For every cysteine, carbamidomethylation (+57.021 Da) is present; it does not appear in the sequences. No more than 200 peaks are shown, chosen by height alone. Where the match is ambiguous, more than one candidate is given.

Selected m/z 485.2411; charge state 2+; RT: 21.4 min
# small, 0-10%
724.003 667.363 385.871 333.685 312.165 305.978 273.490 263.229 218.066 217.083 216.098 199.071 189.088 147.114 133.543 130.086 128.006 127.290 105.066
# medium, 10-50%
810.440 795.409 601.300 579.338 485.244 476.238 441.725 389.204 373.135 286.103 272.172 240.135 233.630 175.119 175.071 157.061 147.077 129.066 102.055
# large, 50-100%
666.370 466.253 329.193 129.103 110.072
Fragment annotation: 329.193 -> y3+, 466.253 -> y4+, 666.370 -> y6+, 110.072 -> immonium H, 147.077 -> a2+, 102.055 -> immonium E, 795.409 -> y7+, 441.725 -> y8++, 485.244 -> parent++, 233.630 -> y4++, 579.338 -> y5+, 175.119 -> y1+, 286.103 -> b3-H2O+, 175.071 -> b2+, 389.204 -> y7-H2O++, 272.172 -> y2+, 157.061 -> b2-H2O+, 476.238 -> parent-H2O++, 373.135 -> b4-H2O+, 199.071 -> int(SE-H2O), 333.685 -> y6++, 217.083 -> int(SE), 312.165 -> y3-NH3+, 189.088 -> int(SE-CO)
Peptide matches:
1) SSESLHGPR, high
Mods: none; Formula: C39H64N14O15; Calculated monoisotopic mass: 968.4676 Da; Error: +0.1 ppm; Cleavages seen: 8 of 8; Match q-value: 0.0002; Measured neutral mass: 968.468 Da; Stretches of unproven order: none

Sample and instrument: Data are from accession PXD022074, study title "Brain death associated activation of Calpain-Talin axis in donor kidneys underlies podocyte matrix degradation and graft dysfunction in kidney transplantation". The specimen is from Homo sapiens. Recorded for this sample: run type: fraction series; material: kidney cortex biopsy, pooled; fraction: gel slice 16. The peptides result from digestion with trypsin. Acquisition was done on Q Exactive HF.